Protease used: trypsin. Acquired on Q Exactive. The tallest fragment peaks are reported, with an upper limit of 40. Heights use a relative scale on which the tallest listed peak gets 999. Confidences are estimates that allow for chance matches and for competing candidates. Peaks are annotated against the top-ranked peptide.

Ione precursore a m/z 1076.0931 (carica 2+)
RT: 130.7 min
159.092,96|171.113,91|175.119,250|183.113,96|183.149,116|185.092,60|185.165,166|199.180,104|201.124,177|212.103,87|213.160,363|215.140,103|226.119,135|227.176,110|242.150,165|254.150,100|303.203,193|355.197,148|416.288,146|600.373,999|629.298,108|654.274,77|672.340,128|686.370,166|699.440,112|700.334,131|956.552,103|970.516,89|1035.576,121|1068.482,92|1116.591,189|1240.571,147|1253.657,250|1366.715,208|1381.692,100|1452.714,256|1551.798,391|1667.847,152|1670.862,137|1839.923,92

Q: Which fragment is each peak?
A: {"159.092": "imm(W)", "171.113": "internal-AV", "183.113": "internal-VT-H2O", "185.092": "internal-PS", "185.165": "a_2", "201.124": "internal-VT", "213.160": "b_2", "303.203": "y_3", "355.197": "internal-AVPS", "416.288": "y_4", "600.373": "y_6", "686.370": "b_7", "699.440": "y_7", "956.552": "y_9", "1035.576": "b_10", "1116.591": "y_10", "1253.657": "y_11", "1366.715": "y_12", "1381.692": "b_12", "1452.714": "b_13", "1551.798": "b_14", "1667.847": "y_15", "1839.923": "y_17"}

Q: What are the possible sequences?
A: VLVTASDVLHC(cam)WAVPSLGVK
Probability: 99%
Alternatives: -

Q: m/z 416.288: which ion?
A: m/z 416.288 represents y_4, namely the last 4 residues (LGVK), charge 1+.